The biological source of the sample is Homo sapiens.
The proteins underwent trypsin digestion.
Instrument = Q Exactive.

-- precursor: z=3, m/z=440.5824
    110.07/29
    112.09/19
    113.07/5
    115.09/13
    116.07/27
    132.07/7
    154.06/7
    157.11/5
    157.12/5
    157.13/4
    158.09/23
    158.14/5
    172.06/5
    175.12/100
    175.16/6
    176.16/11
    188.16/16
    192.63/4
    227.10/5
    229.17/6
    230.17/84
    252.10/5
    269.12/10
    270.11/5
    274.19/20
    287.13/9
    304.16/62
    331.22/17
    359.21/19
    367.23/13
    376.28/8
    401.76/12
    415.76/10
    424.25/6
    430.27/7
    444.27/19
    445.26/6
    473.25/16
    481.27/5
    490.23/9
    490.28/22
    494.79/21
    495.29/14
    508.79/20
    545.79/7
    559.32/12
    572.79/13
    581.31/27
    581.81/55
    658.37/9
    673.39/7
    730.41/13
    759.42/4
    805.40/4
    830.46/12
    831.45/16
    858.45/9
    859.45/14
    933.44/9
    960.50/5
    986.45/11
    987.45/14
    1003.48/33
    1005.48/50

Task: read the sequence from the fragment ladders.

The precursor, m/z 440.5824 with charge state 3+, has neutral mass 1318.725 Da.

The y series goes from the C-terminus, and its starting value is water plus a proton (19.018):
y1 175.12: +156.10 = R
y2 304.16: +129.04 = E
y 490.23: +186.07 = perhaps W, or A + D, or E + G (order unknown)
Last y ion to whole peptide (MH+): 829.50 = residues not identified by this step

Stepping through the b ions from the N-terminus, beginning from a proton (1.007):
b1 359.21: +358.20 = E with the terminal +229.16
b2 473.25: +114.04 = N

Given the precursor mass, the b ion at 473.25 and the y ion at 490.23 break bonds that are 357.26 apart: K(+229.16)

These singly charged ions give only part of the sequence: (+229.16)-ENK(+229.16)<gap 186.07>ER.

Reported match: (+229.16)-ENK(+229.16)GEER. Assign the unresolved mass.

- GE: calculated 186.064, observed 186.07
Total: 1318.725 Da calculated, 1318.725 Da from the precursor.

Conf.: firm
Matched peaks: 175.12: y1; 304.16: y2; 490.23: y4; 424.25: y5++; 481.27: y6++; 359.21: b1; 473.25: b2; 415.76: b3++; 444.27: b4++; 508.79: b5++; 157.11: y1-H2O; 158.09: y1-NH3; 287.13: y2-NH3; 830.46: y5-NH3; 331.22: a1; 445.26: a2; 658.37: int NK(+229.16)GE; 112.09: Imm-R-NH3; 230.17: whole tag